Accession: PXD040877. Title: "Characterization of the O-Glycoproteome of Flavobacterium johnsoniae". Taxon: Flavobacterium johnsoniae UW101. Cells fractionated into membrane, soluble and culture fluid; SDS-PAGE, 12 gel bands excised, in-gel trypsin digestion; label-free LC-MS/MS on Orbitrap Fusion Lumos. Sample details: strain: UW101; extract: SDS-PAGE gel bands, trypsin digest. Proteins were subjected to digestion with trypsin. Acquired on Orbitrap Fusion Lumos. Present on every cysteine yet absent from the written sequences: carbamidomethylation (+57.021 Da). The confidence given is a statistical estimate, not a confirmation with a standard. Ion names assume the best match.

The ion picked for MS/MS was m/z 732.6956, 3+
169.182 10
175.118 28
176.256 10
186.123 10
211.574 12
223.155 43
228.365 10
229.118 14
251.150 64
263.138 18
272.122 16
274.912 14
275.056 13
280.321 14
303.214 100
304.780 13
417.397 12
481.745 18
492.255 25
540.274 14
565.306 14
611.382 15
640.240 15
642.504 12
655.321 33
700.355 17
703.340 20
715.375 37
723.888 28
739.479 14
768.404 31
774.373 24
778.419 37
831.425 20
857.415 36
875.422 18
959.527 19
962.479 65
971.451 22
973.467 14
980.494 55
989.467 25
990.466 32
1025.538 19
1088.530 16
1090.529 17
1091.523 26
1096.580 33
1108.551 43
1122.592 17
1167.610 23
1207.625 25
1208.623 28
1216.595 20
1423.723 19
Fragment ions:
y1 175.12
y2 303.21
y4 565.31
y6 778.42
y7 980.49
y8 1108.55
y9 1207.63
y16²⁺ 973.47
b2 251.15
b5 540.27
b6 703.34
b7 774.37
b8 875.42
b9 989.47
b10 1088.53
b11 1216.60
y7-H2O 962.48
y7-H2O²⁺ 481.75
y8-NH3 1091.52
b8-H2O 857.42
b9-H2O 971.45
a2 223.16
b9 M+1 990.47
y9 M+1 1208.62
Interpretation: HLTSTYATNVQW[Oxidation]NVFDKR (90%)
Molecular formula: C98H146N28O30 | Monoisotopic mass: 2195.0760 Da | Precursor mass error: -5.0 ppm | Explained intensity: 58% | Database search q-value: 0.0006 | From protein: SusC-like TonB-dependent receptor (Fjoh_0736, A5FLZ8) | Protein positions: 546-563 | Measured neutral mass: 2195.065 Da | Order not fixed by the main ion series: H1-L2, T3-T5, N13-V14, F15-D16